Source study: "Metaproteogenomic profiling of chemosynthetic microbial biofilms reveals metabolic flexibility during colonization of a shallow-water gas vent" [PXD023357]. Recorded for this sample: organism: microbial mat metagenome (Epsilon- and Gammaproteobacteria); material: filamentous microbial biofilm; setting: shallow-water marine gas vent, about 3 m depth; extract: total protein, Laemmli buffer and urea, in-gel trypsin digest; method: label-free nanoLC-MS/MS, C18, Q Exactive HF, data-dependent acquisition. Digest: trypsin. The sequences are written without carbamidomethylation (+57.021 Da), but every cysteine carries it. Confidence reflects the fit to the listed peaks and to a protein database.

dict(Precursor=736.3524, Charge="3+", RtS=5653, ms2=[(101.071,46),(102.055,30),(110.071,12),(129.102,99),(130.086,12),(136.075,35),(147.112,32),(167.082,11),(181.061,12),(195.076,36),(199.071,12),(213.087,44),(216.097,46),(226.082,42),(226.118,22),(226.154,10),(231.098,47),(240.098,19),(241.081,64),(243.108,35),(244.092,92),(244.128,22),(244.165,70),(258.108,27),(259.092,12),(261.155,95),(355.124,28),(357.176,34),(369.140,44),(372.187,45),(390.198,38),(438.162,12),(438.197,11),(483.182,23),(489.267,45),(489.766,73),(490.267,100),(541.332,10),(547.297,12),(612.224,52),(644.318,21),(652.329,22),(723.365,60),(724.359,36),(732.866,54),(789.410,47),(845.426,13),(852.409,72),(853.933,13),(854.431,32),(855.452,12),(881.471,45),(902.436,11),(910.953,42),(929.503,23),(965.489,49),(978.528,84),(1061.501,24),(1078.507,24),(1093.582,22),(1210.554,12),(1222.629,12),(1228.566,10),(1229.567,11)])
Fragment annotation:
- y1-H2O, 129.102
- y2, 261.155
- y7, 852.409
- b2-H2O, 241.081
- y6, 723.365
- y12++, 732.866
- b5-H2O, 612.224
- y8, 965.489
- y13++, 789.410
- a2, 231.098
- Q immonium, 101.071
- y3-H2O, 372.187
- y4, 489.267
- b3-H2O, 369.140
- y15++, 910.953
- y3, 390.198
- y12-NH3++, 724.359
- internal-QN, 243.108
- Y immonium, 136.075
- y1, 147.112
- a1, 102.055
- internal-EQ, 258.108
- b4-H2O, 483.182
- y5, 652.329
- y9, 1093.582
- y2-NH3, 244.128
- internal-EQ-H2O, 240.098
- y14-NH3++, 845.426
- y14++, 853.933
- y1-NH3, 130.086
- y9++, 547.297
- y10, 1222.629
- b2, 259.092
- y15-NH3++, 902.436
Assignment: EEQNELNQEKIEAYVENK (99%)
Modifications: none | Formula: C93H147N25O37 | Matched intensity: 57% | Precursor neutral mass: 2206.035 Da | Order not fixed by the main ion series: N7-Q8
Probable second peptide in the scan: NELGIEHTTTMPPENPSLPK [z=3] - b2 244.092, y2 244.165, b3 357.176, y5 541.332, y8 881.471, y9 978.528